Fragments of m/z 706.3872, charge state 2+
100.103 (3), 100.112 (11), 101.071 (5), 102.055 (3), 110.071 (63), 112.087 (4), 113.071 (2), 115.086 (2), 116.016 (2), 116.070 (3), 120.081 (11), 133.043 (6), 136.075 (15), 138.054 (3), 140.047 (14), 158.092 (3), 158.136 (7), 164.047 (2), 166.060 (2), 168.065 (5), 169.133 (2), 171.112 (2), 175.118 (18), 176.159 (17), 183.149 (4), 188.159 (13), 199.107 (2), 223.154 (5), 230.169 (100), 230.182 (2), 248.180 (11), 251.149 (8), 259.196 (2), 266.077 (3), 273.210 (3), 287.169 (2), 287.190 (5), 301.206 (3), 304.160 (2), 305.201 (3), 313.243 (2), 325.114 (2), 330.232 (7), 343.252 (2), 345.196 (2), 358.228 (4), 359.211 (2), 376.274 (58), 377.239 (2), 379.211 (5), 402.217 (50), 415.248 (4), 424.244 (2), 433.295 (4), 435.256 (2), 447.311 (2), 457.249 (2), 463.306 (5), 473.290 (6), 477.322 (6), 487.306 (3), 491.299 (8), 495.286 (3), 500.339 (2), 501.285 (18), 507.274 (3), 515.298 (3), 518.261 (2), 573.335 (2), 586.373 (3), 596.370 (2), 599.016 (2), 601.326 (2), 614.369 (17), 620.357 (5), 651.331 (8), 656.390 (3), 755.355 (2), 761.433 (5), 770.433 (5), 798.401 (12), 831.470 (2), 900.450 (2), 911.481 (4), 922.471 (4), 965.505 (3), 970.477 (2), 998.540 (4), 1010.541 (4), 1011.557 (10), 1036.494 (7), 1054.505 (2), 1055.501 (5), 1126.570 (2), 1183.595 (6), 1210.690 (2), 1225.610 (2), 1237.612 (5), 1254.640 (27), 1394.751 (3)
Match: [TMT6plex]-GDVLFC[Carbamidomethyl]DK[TMT6plex] (99%)
Modifications: a TMT 6/10/11-plex tag on the N-terminus, carbamidomethylation on C6 and a TMT 6/10/11-plex tag on K8 | Monoisotopic mass: 1410.7583 Da | Precursor error: +1.1 ppm | Bonds covered: 7 of 7 | Protein match: Serine palmitoyltransferase 1 (NEMVEDRAFT_v1g120739, A7SJP9) | Taxon: Nematostella vectensis | Order taken from the database: none
Peak labels:
120.081: immonium F
133.043: immonium C(cam)
230.169: cleaved tag
259.196: a1
287.190: b1
376.274: y1
402.217: b2
473.290: a3
491.299: y2
501.285: b3
586.373: a4
614.369: b4
651.331: y3
761.433: b5
798.401: y4
911.481: y5
1010.541: y6
1036.494: b7

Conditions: Origin (species): Nematostella vectensis. Conditions of this sample: material: decellularized mesoglea (extracellular matrix). Digestion of the proteins employed trypsin. Acquired on Q Exactive.